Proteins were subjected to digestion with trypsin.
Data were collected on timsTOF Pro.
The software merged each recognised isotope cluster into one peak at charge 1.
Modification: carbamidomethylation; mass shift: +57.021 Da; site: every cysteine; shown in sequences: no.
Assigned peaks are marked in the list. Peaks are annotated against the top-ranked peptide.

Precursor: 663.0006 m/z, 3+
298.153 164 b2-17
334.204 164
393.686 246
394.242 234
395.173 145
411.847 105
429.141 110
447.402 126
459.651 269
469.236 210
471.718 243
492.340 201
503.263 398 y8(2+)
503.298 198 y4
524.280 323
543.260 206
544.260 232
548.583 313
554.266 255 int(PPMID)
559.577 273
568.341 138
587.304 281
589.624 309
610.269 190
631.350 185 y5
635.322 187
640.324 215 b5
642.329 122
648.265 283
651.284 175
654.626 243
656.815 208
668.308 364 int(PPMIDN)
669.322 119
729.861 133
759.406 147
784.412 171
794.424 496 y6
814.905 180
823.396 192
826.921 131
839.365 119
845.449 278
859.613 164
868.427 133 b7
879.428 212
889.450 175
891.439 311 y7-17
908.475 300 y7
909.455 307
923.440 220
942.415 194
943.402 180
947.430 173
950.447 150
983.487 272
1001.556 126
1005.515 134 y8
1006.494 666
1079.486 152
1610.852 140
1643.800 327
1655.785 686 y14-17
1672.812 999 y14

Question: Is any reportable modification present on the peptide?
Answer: Nope.

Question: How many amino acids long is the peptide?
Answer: Length: 16 residues.

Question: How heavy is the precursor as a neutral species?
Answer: The calculation (m/z − 1.00728) × 3 returns 1985.980 Da.

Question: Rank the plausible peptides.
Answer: WKPPMIDNPNYQGIWK
Match probability: 99%
Competing matches: -

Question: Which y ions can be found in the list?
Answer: y4, y5, y6, y7, y8 and y14.

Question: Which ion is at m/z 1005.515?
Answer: m/z 1005.515, ion y8, the last 8 residues (PNYQGIWK), charge 1+.

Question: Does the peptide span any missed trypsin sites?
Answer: Count: 0.